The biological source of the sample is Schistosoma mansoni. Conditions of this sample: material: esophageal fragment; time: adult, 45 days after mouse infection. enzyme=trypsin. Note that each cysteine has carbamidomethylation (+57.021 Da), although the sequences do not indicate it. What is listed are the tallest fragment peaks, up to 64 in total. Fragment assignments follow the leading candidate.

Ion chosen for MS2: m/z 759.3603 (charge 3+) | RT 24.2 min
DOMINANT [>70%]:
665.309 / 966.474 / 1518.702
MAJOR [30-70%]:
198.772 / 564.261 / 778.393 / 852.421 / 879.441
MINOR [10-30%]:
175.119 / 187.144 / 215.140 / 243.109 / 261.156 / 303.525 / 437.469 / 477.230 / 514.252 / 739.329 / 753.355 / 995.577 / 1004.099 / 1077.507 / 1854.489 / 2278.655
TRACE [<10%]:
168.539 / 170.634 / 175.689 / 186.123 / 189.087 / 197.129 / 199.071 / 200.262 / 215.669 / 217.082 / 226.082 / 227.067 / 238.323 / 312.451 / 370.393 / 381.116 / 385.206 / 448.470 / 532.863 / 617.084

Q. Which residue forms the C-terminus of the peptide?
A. Lysine, written K.

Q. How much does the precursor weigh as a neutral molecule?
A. Using (m/z − 1.00728) × 3, the mass is 2275.059 Da.

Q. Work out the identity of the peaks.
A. 261.156 (y2), 477.230 (y4), 564.261 (y5), 665.309 (y6), 778.393 (y7), 879.441 (y8), 966.474 (y9), 215.140 (b2), 753.355 (b7), 852.421 (b8), 1077.507 (y10-NH3), 197.129 (b2-H2O), 187.144 (a2), 189.087 (internal-ST), 199.071 (internal-ES-H2O), 217.082 (internal-ES), 243.109 (internal-NQ)

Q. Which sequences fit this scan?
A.
- ITESHGQVSENQSTITSSENK, 99%

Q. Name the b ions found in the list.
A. b2, b7 and b8.

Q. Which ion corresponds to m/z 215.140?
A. m/z 215.140: b2, the first 2 residues (IT), charge 1+.